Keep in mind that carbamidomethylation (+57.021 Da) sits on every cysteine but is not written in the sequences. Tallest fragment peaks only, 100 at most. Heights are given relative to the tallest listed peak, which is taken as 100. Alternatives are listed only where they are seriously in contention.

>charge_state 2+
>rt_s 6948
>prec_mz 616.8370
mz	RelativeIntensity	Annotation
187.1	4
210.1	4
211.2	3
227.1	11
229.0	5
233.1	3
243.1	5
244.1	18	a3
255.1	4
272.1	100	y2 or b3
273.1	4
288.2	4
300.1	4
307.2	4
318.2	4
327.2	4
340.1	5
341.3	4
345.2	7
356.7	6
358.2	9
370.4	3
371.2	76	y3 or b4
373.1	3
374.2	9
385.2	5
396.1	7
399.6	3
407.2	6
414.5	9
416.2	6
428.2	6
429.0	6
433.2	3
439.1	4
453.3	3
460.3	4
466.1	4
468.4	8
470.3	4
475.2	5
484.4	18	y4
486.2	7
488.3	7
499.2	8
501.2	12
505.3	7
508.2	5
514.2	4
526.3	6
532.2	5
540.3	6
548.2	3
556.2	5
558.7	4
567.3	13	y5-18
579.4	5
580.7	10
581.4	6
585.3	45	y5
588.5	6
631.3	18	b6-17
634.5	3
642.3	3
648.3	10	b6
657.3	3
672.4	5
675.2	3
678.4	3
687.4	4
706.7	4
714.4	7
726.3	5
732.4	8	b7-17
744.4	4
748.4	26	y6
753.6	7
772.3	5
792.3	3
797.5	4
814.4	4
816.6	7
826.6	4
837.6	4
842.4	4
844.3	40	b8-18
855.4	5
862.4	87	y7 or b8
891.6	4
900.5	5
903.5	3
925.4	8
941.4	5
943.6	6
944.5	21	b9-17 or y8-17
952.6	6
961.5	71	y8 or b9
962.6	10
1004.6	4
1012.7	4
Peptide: DGVVNYTLVPR
Conf.: almost certain, 99%
Modified residues: none | Calculated mass: 1231.6561 Da | Share of listed intensity explained: 55% | Cleavages seen: 3 of 10 | Source protein: Xaa-Pro dipeptidase (CGC20_15515, A0A3S7X9C4) | Location: 451-461 | Protein's organism: Leishmania donovani | Measured neutral mass: 1231.659 Da

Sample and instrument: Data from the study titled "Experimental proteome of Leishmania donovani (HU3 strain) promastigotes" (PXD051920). Sampled organism(s): Leishmania donovani. Experimental condition: strain: HU3; material: promastigote cells; time: mid-logarithmic growth phase; medium: RPMI with 10% fetal bovine serum and hemin. Proteins were proteolysed with trypsin. The instrument used was LTQ Orbitrap Velos. Fragment masses are of low resolution, good to about 0.5 m/z.